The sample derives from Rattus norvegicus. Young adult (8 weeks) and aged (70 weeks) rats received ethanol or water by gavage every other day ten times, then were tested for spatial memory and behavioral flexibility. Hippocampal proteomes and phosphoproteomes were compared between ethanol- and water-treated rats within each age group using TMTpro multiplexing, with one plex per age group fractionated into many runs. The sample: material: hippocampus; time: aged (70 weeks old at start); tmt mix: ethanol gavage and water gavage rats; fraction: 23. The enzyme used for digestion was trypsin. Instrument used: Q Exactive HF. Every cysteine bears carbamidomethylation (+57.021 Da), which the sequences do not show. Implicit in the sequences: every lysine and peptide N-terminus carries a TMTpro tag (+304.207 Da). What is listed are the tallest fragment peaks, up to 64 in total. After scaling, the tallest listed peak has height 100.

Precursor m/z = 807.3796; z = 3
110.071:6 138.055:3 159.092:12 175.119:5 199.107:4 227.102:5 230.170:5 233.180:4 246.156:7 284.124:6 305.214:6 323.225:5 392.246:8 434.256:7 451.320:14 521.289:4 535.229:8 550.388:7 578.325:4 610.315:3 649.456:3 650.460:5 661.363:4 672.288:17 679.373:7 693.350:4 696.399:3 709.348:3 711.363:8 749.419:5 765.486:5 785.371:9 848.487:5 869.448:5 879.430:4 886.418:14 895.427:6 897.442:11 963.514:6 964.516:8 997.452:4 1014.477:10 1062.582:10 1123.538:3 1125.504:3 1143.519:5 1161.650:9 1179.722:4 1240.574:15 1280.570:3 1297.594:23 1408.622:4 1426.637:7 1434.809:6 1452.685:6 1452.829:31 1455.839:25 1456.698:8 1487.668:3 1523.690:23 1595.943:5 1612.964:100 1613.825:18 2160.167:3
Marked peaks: 175.119: y1 | 246.156: y2 | 535.229: y4 | 672.288: y5 | 785.371: y6 | 886.418: y7 | 1014.477: y8 | 1143.519: y9 | 1240.574: y10 | 1297.594: y11 | 1426.637: y12 | 1523.690: y13 | 392.246: b1 | 578.325: b2 | 679.373: b3 | 897.442: b4 | 1123.538: b6 | 997.452: y8-NH3 | 1125.504: y9-H2O | 1280.570: y11-NH3 | 1408.622: y12-H2O | 661.363: b3-H2O | 879.430: b4-H2O | 869.448: a4 | 284.124: internal PEG | 110.071: immonium H | 159.092: immonium W | 305.214: tag ion
Suggested sequence: SWTW(diox)PEGPEQTLHCEAR
Probability: 0.50
Competing matches: SW(diox)TWPEGPEQTLHCEAR (confidence 0.40)
Neutral mass: 2419.117 Da